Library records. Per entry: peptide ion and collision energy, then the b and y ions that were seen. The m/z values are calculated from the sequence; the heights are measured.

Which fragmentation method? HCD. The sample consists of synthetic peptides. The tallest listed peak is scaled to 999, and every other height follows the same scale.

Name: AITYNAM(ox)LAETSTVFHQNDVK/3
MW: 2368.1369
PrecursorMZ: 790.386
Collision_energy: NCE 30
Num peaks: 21
147.11 431 y1
185.13 957 b2
246.18 606 y2
286.18 613 b3
603.31 197 y5
634.32 125 b6
738.36 532 y13^2
740.37 496 y6
794.90 560 y14^2
868.42 655 y15^2
887.44 847 y7
903.94 718 y16^2
960.96 999 y17^2
986.51 150 y8
1042.49 444 y18^2
1087.55 213 y9
1093.02 664 y19^2
1174.59 394 y10
1275.63 215 y11
1404.68 151 y12
1475.71 174 y13

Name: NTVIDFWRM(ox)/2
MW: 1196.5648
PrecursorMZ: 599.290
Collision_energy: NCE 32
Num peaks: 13
166.05 61 y1
216.10 548 b2
315.17 247 b3
322.15 63 y2
428.25 20 b4
442.21 15 y6^2
508.23 125 y3
655.30 331 y4
770.33 689 y5
883.41 999 y6
982.48 414 y7
1032.53 17 b8
1083.53 17 y8

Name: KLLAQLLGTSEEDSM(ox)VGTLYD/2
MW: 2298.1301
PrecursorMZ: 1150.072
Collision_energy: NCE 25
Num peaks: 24
297.11 410 y2
355.27 86 b3
410.19 313 y3
426.31 127 b4
511.24 152 y4
554.37 240 b5
568.26 314 y5
667.33 310 y6
667.45 553 b6
743.39 99 b14^2
780.53 999 b7
816.91 290 b15^2
837.56 171 b8
866.45 418 b16^2
894.96 285 b17^2
901.40 328 y8
938.60 421 b9
945.48 721 b18^2
1002.02 679 b19^2
1083.55 692 b20^2
1154.68 136 b11
1283.72 109 b12
1361.54 105 y12
1398.75 101 b13

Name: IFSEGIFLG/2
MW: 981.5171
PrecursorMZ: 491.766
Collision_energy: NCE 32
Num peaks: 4
189.12 999 y2
261.16 321 b2
534.26 406 b5
647.34 366 b6

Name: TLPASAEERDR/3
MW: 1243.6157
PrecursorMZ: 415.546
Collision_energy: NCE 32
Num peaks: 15
175.12 235 y1
215.14 99 b2
223.63 30 y3^2
288.15 96 y4^2
290.15 21 y2
352.67 7 y5^2
388.19 25 y6^2
431.70 303 y7^2
467.22 599 y8^2
515.75 999 y9^2
575.29 17 y4
704.33 8 y5
775.37 7 y6
862.40 27 y7
933.44 19 y8

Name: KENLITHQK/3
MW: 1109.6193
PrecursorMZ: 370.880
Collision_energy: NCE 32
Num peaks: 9
147.11 593 y1
258.14 899 b2
275.17 492 y2
370.23 363 y6^2
372.19 337 b3
412.23 543 y3
485.27 415 b4
513.28 999 y4
626.36 178 y5

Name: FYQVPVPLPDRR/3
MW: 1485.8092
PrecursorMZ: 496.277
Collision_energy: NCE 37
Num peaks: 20
166.11 45 y2^2
175.12 369 y1
272.15 113 y4^2
311.14 163 b2
328.70 31 y5^2
331.22 461 y2
377.22 999 y6^2
426.76 110 y7^2
439.20 141 b3
446.25 9 y3
475.28 706 y8^2
524.82 247 y9^2
538.27 10 b4
543.30 151 y4
588.85 143 y10^2
656.38 22 y5
670.38 86 y11^2
753.44 290 y6
852.51 17 y7
949.56 119 y8

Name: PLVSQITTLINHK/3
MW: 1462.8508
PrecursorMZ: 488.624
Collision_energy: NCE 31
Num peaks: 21
147.11 288 y1
211.14 646 b2
284.17 265 y2
310.21 318 b3
312.70 173 y5^2
363.22 171 y6^2
397.24 123 b4
398.21 437 y3
413.74 274 y7^2
511.30 683 y4
525.30 888 b5
534.31 84 y9^2
577.83 257 y10^2
624.38 530 y5
627.36 345 y11^2
638.39 286 b6
683.91 94 y12^2
725.43 999 y6
739.43 92 b7
826.48 858 y7
939.56 100 y8

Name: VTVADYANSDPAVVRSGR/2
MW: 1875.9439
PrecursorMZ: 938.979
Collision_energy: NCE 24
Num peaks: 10
319.17 15 y3
486.26 14 b5
649.32 36 b6
696.35 331 y13^2
720.36 34 b7
834.40 30 b8
838.92 16 y16^2
841.50 999 y8
921.43 77 b9
1036.46 433 b10

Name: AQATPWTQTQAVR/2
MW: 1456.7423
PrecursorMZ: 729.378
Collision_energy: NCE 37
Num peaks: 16
175.12 104 y1
200.10 542 b2
271.14 236 b3
274.19 21 y2
345.22 42 y3
372.19 47 b4
473.28 37 y4
543.79 67 y9^2
574.33 85 y5
594.31 11 y10^2
702.39 114 y6
803.44 293 y7
989.52 177 y8
1086.57 999 y9
1187.62 90 y10
1258.65 151 y11

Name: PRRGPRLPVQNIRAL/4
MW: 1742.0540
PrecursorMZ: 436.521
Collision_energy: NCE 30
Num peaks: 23
132.10 576 y1
203.14 554 y2
205.63 154 b3^2
240.82 72 b6^3
278.51 56 b7^3
310.86 247 b8^3
343.89 306 b9^3
359.24 377 y3
360.72 67 b6^2
386.57 768 b10^3
424.59 457 b11^3
455.78 61 y8^2
462.28 138 b12^3
472.32 389 y4
497.31 128 y13^3
515.33 488 b9^2
549.34 68 y14^3
579.35 157 b10^2
586.37 999 y5
636.38 103 b11^2
638.90 92 y11^2
667.41 243 y12^2
714.43 451 y6

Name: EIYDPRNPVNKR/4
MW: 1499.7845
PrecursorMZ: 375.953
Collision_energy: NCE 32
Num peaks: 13
175.12 336 y1
209.13 17 y3^2
243.13 33 b2
303.21 90 y2
307.19 60 y5^2
327.53 254 y8^3
417.26 880 y3
442.26 47 y7^2
490.79 999 y8^2
516.33 96 y4
548.30 12 y9^2
613.38 64 y5
727.42 41 y6